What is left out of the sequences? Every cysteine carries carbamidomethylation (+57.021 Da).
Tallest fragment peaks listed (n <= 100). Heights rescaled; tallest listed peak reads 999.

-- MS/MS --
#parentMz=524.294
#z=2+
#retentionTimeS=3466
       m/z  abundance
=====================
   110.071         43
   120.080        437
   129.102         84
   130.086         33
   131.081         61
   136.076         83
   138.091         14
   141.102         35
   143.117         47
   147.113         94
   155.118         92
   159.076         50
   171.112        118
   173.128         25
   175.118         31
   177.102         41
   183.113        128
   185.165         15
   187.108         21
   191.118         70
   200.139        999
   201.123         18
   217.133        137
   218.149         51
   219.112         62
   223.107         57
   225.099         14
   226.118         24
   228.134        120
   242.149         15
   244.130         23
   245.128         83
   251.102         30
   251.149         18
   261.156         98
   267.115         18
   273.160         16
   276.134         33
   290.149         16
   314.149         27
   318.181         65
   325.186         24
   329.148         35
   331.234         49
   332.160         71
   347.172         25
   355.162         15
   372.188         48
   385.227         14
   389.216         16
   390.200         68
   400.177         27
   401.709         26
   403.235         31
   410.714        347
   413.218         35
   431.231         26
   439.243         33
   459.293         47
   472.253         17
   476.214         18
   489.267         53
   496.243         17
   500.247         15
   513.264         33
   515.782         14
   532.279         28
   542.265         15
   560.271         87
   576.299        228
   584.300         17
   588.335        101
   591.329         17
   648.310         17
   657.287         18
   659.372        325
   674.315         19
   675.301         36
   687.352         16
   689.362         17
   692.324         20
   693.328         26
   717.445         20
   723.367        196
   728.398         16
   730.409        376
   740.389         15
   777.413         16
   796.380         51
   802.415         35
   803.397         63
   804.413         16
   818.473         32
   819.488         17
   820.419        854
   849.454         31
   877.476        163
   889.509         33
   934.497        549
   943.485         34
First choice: IGFAAEQLAK (very high, 99%)
Elemental formula: C48H78N12O14 | Calculated monoisotopic mass: 1046.5760 Da | Intensity explained: 46% | Bonds covered: 9 of 9 | Protein: Dolichyl-diphosphooligosaccharide--protein glycosyltransferase subunit TUSC3 (TUSC3, Q13454) | Order not shown by the fragments: none
Marked peaks: 120.08 imm. F; 129.10 y1-H2O; 130.09 y1-NH3; 143.12 a2; 147.11 y1; 171.11 b2; 200.14 y2-H2O; 201.12 y2-NH3; 218.15 y2; 276.13 internal-GFA; 290.15 internal-FAA; 318.18 b3; 329.15 internal-AEQ; 331.23 y3; 347.17 internal-GFAA; 389.22 b4; 439.24 y8++; 459.29 y4; 515.78 precursor-NH3++; 588.34 y5; 659.37 y6; 730.41 y7; 877.48 y8; 934.50 y9

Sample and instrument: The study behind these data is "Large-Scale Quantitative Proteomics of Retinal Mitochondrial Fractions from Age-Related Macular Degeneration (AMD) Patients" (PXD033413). Sample origin: Homo sapiens. Digestion protease: trypsin. The mass spectrometer used for acquisition was Orbitrap Fusion Lumos.